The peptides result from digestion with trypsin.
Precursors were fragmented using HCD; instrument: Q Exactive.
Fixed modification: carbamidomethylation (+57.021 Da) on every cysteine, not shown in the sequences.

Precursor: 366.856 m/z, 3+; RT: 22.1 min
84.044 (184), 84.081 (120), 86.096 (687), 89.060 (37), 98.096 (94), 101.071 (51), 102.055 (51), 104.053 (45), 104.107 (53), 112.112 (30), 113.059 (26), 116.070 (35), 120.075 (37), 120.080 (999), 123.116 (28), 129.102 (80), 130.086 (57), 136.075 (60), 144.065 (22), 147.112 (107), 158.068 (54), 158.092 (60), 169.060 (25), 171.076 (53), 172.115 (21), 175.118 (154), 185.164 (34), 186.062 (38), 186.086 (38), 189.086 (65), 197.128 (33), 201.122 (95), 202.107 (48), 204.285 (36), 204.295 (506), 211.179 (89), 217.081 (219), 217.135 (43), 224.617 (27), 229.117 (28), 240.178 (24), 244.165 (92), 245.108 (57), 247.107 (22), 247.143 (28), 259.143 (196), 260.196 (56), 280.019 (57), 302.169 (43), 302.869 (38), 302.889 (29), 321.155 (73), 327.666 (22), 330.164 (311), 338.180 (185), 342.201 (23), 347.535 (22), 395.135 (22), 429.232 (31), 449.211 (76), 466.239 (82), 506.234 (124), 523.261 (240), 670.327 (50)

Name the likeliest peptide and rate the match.
1. TDLVFGQYR	0.99

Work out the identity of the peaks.
y1 175.118, y2 338.180, y3 466.239, y4 523.261, y5 670.327, b2 217.081, b3 330.164, b4 429.232, y1-17 158.092, y2-17 321.155, y3-17 449.211, y4-17 506.234, a2 189.086, a3 302.169, int(GQ) 186.086, int(DL-28) 201.122, int(DL) 229.117, int(VF) 247.143, imm(Q-17) 84.044, imm(L/I) 86.096, imm(Q) 101.071, imm(F) 120.080, imm(Y) 136.075

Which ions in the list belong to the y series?
y1, y2, y3, y4 and y5.

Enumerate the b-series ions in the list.
b2, b3 and b4.